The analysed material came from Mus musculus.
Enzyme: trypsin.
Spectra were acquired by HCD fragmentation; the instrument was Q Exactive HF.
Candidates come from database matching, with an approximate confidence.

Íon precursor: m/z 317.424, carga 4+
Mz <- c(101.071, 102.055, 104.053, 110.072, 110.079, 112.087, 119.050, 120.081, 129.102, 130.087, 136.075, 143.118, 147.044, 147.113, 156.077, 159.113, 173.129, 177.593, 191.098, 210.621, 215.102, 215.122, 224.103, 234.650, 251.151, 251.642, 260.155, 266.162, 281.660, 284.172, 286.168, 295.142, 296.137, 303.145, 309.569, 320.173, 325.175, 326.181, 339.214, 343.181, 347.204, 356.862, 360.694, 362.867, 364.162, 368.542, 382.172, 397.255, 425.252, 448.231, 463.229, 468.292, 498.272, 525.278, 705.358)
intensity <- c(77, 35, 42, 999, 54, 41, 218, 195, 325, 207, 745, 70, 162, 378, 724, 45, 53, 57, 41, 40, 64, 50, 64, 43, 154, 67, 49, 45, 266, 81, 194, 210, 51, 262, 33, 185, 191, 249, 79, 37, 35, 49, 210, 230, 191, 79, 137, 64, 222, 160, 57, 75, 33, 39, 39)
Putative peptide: YRQVASHVGLH
ID confidence: 99%
Mods: none | Theoretical neutral mass: 1265.6629 Da | Explained intensity: 54% | Neutral mass: 1265.667 Da | Residues whose order the peaks leave open: G9-L10
Fragment annotation:
ion	m/z
y1 +H	156.077
y3 +GL	326.181
y4 +V	425.252
y5++ +H	281.660
y6++ +S	325.175
y7++ +A	360.694
y10+++ +RQV	368.542
b2 +YR	320.173
b3 +Q	448.231
y2-H2O	251.151
b2-NH3	303.145
internal ASH	296.137
imm(Q)	101.071
imm(H)	110.072
imm(R-NH3)	112.087
imm(Y)	136.075